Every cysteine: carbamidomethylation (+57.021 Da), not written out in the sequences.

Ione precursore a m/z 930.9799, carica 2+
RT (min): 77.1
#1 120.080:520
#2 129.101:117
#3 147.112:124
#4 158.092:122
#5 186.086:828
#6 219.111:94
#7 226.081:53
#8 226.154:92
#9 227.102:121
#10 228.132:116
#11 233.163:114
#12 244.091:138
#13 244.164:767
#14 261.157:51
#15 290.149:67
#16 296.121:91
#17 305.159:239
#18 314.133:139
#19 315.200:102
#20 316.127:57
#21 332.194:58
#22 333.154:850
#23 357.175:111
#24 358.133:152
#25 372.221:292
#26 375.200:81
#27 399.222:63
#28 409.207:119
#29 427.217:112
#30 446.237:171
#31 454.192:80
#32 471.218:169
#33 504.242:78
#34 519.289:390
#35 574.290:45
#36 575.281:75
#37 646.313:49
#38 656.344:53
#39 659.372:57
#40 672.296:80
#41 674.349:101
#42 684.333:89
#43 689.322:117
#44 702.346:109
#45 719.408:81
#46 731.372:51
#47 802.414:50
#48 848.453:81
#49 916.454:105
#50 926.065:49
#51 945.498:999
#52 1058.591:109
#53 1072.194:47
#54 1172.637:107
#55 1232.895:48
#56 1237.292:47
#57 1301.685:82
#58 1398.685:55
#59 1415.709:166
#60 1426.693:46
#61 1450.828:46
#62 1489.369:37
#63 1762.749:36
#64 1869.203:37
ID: [Carbamyl]-AAFLNENLPESIFGAPK
Est. probability: 99%
Other possibilities: none close
Modifications: carbamylation on the N-terminus; Error: +1.9 ppm; Explained intensity: 83%; Bond coverage: 13 of 16; Protein: Splicing factor 3B subunit 3 (SF3B3, Q15393); Position in protein: 840-856; Species: Homo sapiens; Residues whose order the peaks leave open: A1-A2, N5-E6, S11-I12
Ions assigned: 120.08 -> immonium F, 129.10 -> y1-H2O, 147.11 -> y1, 158.09 -> a2, 186.09 -> b2, 219.11 -> int. AF, 226.08 -> int. NE-H2O, 226.15 -> y2-H2O, 227.10 -> int. PE, 228.13 -> int. LN, 233.16 -> int. FL-CO, 244.09 -> int. NE, 244.16 -> y2, 261.16 -> int. FL, 296.12 -> int. PES-H2O, 305.16 -> a3, 314.13 -> int. PES, 315.20 -> y3, 332.19 -> int. AFL, 333.15 -> b3, 357.18 -> int. LNE, 358.13 -> int. NEN, 372.22 -> y4, 375.20 -> int. FLN, 427.22 -> int. LPES, 446.24 -> b4, 471.22 -> int. LNEN, 504.24 -> int. FLNE, 519.29 -> y5, 672.30 -> b6-NH3, 689.32 -> b6, 719.41 -> y7, 848.45 -> y8, 916.45 -> b8, 945.50 -> y9, 1058.59 -> y10, 1398.69 -> y13-NH3, 1415.71 -> y13

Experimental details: The sample under study is from Homo sapiens. Conditions of this sample: clinical group: histologically normal; time: adult; material: monocytes; extract: basic reversed-phase peptide fractionation; method: basic reversed-phase fractionation, LTQ Orbitrap Elite; fraction: 16. Acquired with HCD fragmentation.